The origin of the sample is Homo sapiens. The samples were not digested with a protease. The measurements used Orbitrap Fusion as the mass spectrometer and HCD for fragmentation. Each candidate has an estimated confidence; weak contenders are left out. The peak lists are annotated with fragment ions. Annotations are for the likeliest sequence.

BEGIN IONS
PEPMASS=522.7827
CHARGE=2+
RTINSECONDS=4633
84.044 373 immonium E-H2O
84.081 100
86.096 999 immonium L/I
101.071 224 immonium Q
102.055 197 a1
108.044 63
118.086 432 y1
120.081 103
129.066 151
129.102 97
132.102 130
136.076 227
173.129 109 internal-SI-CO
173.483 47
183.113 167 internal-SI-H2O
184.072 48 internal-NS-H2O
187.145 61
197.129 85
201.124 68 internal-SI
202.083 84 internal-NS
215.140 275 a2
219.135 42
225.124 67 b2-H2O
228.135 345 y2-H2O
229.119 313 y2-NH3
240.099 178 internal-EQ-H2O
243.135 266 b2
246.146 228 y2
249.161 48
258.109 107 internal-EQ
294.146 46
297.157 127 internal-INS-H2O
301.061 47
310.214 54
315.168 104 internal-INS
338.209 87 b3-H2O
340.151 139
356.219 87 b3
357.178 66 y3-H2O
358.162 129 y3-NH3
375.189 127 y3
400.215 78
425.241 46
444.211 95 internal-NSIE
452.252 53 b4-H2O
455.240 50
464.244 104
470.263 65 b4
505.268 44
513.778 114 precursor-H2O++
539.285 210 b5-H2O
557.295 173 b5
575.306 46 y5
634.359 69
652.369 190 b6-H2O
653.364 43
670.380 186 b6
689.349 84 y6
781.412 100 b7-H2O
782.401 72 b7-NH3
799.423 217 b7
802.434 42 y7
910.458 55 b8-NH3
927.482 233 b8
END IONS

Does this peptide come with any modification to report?
No.

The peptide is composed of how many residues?
Number of residues: 9.

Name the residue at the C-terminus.
Valine (V)

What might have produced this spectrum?
ELINSIEQV
ID confidence: secure, 99%
Alternatives: none

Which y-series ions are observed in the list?
y1, y2, y3, y5, y6 and y7.

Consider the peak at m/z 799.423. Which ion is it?
The ion b7 accounts for m/z 799.423: the first 7 residues (ELINSIE), charge 1+.

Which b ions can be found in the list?
b2, b3, b4, b5, b6, b7 and b8.